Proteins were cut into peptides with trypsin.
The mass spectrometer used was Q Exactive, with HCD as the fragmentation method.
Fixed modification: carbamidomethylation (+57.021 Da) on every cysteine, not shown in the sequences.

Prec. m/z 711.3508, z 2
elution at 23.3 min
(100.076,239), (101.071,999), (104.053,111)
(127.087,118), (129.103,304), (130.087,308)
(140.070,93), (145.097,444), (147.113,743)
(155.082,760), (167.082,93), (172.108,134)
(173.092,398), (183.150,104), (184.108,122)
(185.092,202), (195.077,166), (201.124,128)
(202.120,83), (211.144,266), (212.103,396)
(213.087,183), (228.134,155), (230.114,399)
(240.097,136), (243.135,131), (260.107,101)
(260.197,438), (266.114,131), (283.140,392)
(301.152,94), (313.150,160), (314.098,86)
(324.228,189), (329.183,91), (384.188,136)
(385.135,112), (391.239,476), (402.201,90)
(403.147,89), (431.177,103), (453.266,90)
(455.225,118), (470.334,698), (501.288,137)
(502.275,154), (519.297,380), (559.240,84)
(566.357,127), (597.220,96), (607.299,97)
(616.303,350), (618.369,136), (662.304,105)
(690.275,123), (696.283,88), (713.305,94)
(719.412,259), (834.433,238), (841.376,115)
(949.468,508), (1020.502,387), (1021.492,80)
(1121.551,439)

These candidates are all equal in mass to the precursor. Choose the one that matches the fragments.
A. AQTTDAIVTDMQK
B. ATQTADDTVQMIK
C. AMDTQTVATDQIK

Chosen: B (ATQTADDTVQMIK).

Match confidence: 99%
Ions assigned:
101.071	imm Q
155.082	b2-18
147.113	y1
949.468	y8
391.239	y3
145.097	a2
1121.551	y10
260.197	y2
230.114	TQ internal
173.092	b2
212.103	TQ-18 internal
283.140	b3-18
1020.502	y9
519.297	y4
616.303	y11-18^2
130.087	y1-17
129.103	y1-18
719.412	y6
834.433	y7
228.134	VQ internal
502.275	y4-17
501.288	y4-18
618.369	y5
384.188	b4-18
201.124	TV internal
455.225	b5-18
104.053	imm M
431.177	DDTV internal
260.107	QM internal
301.152	b3
329.183	TVQ internal
402.201	b4
403.147	TADD internal
202.120	TQ-28 internal